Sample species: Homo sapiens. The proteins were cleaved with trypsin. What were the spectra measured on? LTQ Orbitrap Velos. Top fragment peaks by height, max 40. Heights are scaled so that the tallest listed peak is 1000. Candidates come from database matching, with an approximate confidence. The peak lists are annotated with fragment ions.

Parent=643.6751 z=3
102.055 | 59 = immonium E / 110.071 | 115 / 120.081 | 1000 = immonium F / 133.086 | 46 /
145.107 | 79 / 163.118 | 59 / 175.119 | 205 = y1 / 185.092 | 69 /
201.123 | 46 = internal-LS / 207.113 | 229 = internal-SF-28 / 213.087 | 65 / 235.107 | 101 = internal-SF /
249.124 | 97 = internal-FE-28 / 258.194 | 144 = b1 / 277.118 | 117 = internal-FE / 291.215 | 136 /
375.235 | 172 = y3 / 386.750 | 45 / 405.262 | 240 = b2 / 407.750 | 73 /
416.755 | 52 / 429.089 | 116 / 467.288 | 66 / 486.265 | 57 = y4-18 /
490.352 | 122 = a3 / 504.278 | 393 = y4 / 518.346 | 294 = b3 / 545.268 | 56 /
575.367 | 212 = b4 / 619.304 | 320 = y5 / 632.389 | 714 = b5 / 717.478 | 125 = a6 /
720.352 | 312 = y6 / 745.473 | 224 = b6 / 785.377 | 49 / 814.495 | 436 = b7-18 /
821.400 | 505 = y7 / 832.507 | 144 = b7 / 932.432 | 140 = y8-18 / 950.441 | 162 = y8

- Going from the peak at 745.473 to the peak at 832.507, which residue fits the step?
  Peak-to-peak difference 87.034; matches serine (S), residue mass 87.032.

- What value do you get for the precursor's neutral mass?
  1928.003 Da, where the mass equals 3 times (m/z − 1.00728).

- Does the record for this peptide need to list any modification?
  The answer is yes: an iTRAQ 4-plex tag on the N-terminus.

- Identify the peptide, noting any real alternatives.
  (itraq4)-LFIGGLSFETTDESLR
P(correct): 99%